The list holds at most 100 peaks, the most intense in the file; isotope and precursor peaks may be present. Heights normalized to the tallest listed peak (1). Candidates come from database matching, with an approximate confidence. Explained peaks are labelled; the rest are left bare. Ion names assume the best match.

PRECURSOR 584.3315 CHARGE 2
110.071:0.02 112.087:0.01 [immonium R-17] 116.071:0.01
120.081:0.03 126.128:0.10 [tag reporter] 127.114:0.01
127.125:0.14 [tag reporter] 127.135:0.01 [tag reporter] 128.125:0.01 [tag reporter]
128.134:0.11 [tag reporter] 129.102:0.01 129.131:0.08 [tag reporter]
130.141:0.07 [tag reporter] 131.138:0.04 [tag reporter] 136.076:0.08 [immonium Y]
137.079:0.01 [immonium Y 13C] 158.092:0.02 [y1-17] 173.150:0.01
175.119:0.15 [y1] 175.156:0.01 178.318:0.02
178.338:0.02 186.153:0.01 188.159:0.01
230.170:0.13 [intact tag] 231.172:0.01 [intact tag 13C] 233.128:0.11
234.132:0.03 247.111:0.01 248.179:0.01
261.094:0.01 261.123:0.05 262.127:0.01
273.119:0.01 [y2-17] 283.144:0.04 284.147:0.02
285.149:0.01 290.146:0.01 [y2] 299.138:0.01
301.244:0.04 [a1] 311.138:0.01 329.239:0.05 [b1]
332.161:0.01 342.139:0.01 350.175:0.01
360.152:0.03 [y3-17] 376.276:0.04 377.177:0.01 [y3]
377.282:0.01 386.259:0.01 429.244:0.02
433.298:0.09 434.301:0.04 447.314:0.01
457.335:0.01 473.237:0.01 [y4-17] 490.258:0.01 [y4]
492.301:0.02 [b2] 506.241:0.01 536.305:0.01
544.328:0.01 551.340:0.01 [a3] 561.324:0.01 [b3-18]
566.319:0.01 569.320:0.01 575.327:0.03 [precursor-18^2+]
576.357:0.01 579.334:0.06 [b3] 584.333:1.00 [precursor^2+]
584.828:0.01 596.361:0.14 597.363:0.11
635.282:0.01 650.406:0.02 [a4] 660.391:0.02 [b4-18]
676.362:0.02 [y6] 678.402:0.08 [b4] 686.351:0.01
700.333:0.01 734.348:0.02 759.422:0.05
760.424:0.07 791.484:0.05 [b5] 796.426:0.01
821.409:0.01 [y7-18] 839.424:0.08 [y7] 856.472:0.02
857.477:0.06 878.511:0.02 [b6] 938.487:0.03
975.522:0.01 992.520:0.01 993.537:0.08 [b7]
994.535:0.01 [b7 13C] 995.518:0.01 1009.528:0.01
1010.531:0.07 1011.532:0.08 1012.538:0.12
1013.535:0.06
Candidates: {"(+229.16)-VYSVLSDR": "99%"}
Modified residues: a TMT 6/10/11-plex tag on the N-terminus | Elemental formula: C49[13C]4H87N12[15N]O16 | Matched intensity: 62% | Cleavages seen: 7 of 7 | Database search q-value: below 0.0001 | Protein's organism: Homo sapiens | Measured neutral mass: 1166.648 Da | Order not shown by the fragments: none

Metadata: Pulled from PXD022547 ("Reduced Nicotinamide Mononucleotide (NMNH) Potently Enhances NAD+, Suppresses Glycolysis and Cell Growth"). Sample: Homo sapiens. Recorded for this sample: material: cultured cells. Digestion: trypsin. Measured on Orbitrap Fusion Lumos (HCD).